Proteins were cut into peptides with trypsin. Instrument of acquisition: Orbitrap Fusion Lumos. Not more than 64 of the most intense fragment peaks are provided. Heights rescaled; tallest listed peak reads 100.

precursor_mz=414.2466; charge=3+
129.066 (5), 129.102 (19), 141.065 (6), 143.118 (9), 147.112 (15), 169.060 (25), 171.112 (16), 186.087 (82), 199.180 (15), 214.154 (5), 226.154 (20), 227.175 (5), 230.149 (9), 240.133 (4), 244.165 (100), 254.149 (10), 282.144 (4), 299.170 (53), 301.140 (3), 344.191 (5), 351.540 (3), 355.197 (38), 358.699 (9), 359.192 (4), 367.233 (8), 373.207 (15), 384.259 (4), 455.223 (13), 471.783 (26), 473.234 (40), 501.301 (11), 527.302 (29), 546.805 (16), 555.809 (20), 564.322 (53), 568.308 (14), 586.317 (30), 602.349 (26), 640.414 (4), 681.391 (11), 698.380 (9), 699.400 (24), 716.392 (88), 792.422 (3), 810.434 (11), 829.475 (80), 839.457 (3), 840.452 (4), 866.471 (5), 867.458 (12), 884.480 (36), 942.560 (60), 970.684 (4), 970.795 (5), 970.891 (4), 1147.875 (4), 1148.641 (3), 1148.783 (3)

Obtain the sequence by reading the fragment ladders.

Precursor record: m/z 414.2466 | charge 3+ | neutral mass 1239.718 Da.

The y ions, taken from the C-terminus, build up from water plus a proton (19.018):
y1 147.112: +128.094 = K
y2 244.165: +97.053 = P
y3 373.207: +129.042 = E
y4 501.301: +128.094 = K
y5 602.349: +101.048 = T
y6 716.392: +114.043 = N
y7 829.475: +113.083 = L/I
y8 942.560: +113.085 = L/I
How far from the last y ion to MH+? 298.17 = a gap that this step does not resolve

b ions in order from the N-terminus, measured from a proton (1.007):
b2 171.112: +170.105 = maybe A + V, or G + L/I; order not shown
b3 299.170: +128.058 = Q

The steps fix <170.105>QLLNTKEPK, where a mass stands for residues that they leave open. Each L may be isoleucine.

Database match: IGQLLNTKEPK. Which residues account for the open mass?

170.105 = IG (calculated 170.106)
The whole peptide comes to 1239.719 Da, against 1239.718 measured.

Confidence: 99%
Labelled peaks:
y1	147.112
y2	244.165
y3	373.207
y4	501.301
y5	602.349
y6	716.392
y6 2+	358.699
y7	829.475
y8	942.560
y8 2+	471.783
y10 2+	564.322
b2	171.112
b3	299.170
y1-H2O	129.102
y2-H2O	226.154
y3-H2O	355.197
y6-H2O	698.380
y9-NH3 2+	527.302
y10-NH3 2+	555.809
b3-NH3	282.144
a2	143.118
int GQ	186.087
int LL-CO	199.180
int LL	227.175
int TK	230.149
int NTK	344.191
int TKE	359.192
int NTKE	473.234